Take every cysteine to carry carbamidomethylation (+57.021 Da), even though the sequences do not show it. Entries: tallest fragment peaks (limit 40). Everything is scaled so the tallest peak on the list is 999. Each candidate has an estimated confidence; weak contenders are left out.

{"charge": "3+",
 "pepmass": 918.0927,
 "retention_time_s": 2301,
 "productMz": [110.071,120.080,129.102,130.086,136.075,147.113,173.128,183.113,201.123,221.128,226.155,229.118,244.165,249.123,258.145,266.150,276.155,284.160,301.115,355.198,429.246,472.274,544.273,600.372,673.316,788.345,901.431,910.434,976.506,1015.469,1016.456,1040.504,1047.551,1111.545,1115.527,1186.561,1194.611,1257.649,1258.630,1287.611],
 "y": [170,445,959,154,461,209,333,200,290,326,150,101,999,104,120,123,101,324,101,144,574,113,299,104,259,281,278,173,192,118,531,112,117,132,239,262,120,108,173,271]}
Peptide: ISTFDSGSTHAM[+15.9949]TLTAVDLDEN[+0.9840]GQPK [85%]
Modifications: oxidation on M12 and deamidation on N22
Theoretical neutral mass: 2751.2545 Da
Intensity explained: 78%
Stretches of unproven order: I1-S2, T3-L14, G23-Q24
Matched peaks:
110.071	imm. H
120.080	imm. F
129.102	y1-18
130.086	y1-17
147.113	y1
173.128	a2
183.113	b2-18
201.123	b2
221.128	int(TF-28)
226.155	y2-18
229.118	int(DL)
244.165	y2
249.123	int(TF)
284.160	b3-18
301.115	int(N[+0.9840]GQ)
355.198	y3-17
429.246	y4
544.273	y5
673.316	y6
788.345	y7
901.431	y8
1016.456	y9
1115.527	y10
1186.561	y11
1287.611	y12

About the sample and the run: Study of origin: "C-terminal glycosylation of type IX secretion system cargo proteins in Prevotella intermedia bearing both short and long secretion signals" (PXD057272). The specimen is from Prevotella intermedia ATCC 25611 = DSM 20706. Recorded for this sample: strain: ATCC 25611; medium: brain-heart infusion and tryptic soy broth with hemin, vitamin K and cysteine; time: 24 h growth. Cleaved with trypsin. The instrument in this experiment was Orbitrap Fusion Lumos.